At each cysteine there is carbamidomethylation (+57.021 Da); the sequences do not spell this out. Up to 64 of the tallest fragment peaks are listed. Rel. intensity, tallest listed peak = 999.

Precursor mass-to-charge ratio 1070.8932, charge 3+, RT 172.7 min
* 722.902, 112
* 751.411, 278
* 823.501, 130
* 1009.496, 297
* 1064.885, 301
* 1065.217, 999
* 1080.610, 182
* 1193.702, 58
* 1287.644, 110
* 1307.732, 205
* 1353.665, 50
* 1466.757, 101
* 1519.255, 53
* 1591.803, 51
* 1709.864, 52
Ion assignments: 722.902 y12++, 751.411 y13++, 823.501 y7, 1009.496 b19++, 1064.885 precursor-H2O+++, 1065.217 precursor-NH3+++, 1080.610 y9, 1193.702 y10, 1307.732 y11, 1353.665 b12, 1466.757 b13, 1709.864 b16
Call: VRLTNGFEVSSYIGGEGHNLQEHSVVLIR (probable, 90%)
PTMs: none; Elemental formula: C141H224N42O44; Mass error: -0.1 ppm; Matched intensity: 93%; Bonds covered: 8 of 28; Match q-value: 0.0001; Species: Pseudomonas putida; Precursor neutral mass: 3209.658 Da

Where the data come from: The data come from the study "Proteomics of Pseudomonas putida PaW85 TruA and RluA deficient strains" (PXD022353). This one is from Pseudomonas putida KT2440. Protease for the digest: trypsin. The mass spectrometer was LTQ Orbitrap XL.